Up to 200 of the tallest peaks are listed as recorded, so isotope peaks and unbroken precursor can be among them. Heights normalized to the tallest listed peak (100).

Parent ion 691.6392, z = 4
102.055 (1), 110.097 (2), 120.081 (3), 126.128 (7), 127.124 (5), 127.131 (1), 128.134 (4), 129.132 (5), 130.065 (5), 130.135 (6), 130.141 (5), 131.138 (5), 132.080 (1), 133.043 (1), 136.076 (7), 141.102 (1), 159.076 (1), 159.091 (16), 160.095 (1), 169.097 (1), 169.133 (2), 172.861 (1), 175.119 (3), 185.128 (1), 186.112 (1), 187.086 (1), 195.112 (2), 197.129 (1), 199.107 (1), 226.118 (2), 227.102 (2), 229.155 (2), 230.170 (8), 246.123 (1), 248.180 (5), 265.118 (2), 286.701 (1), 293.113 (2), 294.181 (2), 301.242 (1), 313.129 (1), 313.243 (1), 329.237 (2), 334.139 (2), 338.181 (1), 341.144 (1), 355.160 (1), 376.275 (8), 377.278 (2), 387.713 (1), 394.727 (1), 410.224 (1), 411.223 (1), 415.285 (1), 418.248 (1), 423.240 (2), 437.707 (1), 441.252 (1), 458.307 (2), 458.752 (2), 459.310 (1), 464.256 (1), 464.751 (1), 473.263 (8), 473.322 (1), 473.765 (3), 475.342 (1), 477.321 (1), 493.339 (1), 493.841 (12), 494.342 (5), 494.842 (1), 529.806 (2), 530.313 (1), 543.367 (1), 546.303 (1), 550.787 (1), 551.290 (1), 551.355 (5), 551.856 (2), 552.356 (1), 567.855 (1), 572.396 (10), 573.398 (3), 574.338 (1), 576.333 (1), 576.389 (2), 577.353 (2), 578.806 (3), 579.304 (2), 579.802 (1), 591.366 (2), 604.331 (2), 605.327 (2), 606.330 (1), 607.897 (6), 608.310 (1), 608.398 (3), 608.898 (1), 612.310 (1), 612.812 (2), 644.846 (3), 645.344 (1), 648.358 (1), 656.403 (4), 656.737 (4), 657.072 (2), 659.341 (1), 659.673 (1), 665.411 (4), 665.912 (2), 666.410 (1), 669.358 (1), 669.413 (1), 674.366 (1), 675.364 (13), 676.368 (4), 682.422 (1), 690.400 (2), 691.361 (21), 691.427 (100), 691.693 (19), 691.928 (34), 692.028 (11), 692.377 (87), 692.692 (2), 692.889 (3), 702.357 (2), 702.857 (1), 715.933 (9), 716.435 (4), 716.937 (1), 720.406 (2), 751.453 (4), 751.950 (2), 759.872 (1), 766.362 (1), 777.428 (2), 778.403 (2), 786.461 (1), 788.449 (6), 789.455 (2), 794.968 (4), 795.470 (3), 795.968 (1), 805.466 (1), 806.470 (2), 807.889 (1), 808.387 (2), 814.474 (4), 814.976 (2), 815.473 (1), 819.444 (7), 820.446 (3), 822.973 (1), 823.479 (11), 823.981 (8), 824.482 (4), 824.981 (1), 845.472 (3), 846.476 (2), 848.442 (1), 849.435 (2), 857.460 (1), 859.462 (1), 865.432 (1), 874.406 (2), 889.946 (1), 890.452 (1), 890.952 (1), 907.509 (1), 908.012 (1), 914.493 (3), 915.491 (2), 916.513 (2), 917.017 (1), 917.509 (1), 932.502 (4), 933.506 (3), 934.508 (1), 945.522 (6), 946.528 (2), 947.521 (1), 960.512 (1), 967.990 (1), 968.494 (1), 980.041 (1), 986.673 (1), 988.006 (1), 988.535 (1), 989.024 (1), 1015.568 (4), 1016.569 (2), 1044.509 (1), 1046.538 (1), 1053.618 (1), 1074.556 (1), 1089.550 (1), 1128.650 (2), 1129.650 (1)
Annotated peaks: 376.275 is y1 | 475.342 is y2 | 572.396 is y3 | 286.701 is y3++ | 986.673 is y5 | 493.841 is y5++ | 551.355 is y6++ | 607.897 is y7++ | 665.411 is y8++ | 715.933 is y9++ | 751.453 is y10++ | 794.968 is y11++ | 823.479 is y12++ | 916.513 is y13++ | 418.248 is b2 | 604.331 is b3 | 675.364 is b4 | 788.449 is b5 | 845.472 is b6 | 932.502 is b7 | 656.403 is y8-H2O++ | 786.461 is y11-NH3++ | 814.474 is y12-H2O++ | 907.509 is y13-H2O++ | 980.041 is y15-NH3++ | 914.493 is b7-H2O | 576.333 is a3 | 159.076 is internal SA | 169.133 is internal PV-CO | 185.128 is internal AI | 197.129 is internal PV | 415.285 is internal GK(tmt) | 530.313 is internal N(deam)GK(tmt) | 159.091 is imm. W | 230.170 is intact tag | 126.128 is reporter ion | 127.124 is reporter ion | 127.131 is reporter ion | 128.134 is reporter ion | 129.132 is reporter ion | 130.135 is reporter ion | 130.141 is reporter ion | 131.138 is reporter ion | 160.095 is imm. W iso1 | 377.278 is y1 iso1 | 494.342 is y5++ iso1 | 494.842 is y5++ iso2 | 551.856 is y6++ iso1 | 552.356 is y6++ iso2 | 573.398 is y3 iso1 | 608.398 is y7++ iso1 | 608.898 is y7++ iso2 | 665.912 is y8++ iso1 | 666.410 is y8++ iso2 | 676.368 is b4 iso1 | 716.435 is y9++ iso1 | 716.937 is y9++ iso2 | 751.950 is y10++ iso1 | 789.455 is b5 iso1 | 795.470 is y11++ iso1 | 795.968 is y11++ iso2 | 814.976 is y12-H2O++ iso1 | 815.473 is y12-H2O++ iso2 | 823.981 is y12++ iso1 | 824.482 is y12++ iso2 | 824.981 is y12++ iso3 | 846.476 is b6 iso1 | 908.012 is y13-H2O++ iso1 | 915.491 is b7-H2O iso1 | 917.017 is y13++ iso1 | 933.506 is b7 iso1 | 934.508 is b7 iso2
Suggested sequence: (tmt)-STWAIGSWGSATDIN(deam)GK(tmt)PVK(tmt) - very high, 99%
Modifications: a TMT 6/10/11-plex tag on the N-terminus, deamidation on N15, a TMT 6/10/11-plex tag on K17 and a TMT 6/10/11-plex tag on K20
Explained intensity: 35%
Cleavages seen: 17 of 19
Source protein: Membrane protein insertase YidC (yidC, A0A6P1ZLU5)
Location: 132-151
Precursor neutral mass: 2762.528 Da
Order not fixed by the main ion series: S1-T2, G16-K17

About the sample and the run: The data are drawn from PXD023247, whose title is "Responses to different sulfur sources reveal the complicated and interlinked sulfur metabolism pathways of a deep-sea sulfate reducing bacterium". The sample was obtained from Oceanidesulfovibrio marinus. Experimental condition: run type: fraction series; strain: CS1; material: cells. Digestion was done with trypsin. The measurements used Q Exactive Plus as the mass spectrometer and HCD for fragmentation.